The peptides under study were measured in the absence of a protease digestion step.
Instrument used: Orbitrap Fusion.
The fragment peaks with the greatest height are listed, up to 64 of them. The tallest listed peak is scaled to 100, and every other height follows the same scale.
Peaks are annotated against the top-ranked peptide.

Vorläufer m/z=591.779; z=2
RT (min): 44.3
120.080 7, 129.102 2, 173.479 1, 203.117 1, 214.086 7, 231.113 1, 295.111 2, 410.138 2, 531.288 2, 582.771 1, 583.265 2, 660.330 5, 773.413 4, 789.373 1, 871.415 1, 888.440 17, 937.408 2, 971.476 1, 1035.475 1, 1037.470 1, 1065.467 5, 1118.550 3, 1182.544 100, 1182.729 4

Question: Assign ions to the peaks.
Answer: 531.288 is y4; 660.330 is y5 +E; 773.413 is y6 +I; 888.440 is y7 +D; 1035.475 is y8 +M[+15.9949]; 295.111 is b2 +FM[+15.9949]; 410.138 is b3 +D; 937.408 is b7; 1065.467 is b8 +Q; 871.415 is y7-NH3; 971.476 is y8-CH4SO; 231.113 is b2-CH4SO; 1037.470 is a8; 582.771 is parent-H2O++; 583.265 is parent-NH3++; 1182.544 is parent; 120.080 is F immonium

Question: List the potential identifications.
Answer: FM[+15.9949]DIEREQV (99%)

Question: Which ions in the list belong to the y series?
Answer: y4, y5, y6, y7 and y8.

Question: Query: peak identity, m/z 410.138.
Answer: m/z 410.138 represents b3, namely the first 3 residues (FMD), charge 1+.

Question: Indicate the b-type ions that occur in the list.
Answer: b2, b3, b7 and b8.

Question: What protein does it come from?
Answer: Coiled-coil domain-containing protein 15 (CCDC15, Q0P6D6), residues 781 to 789.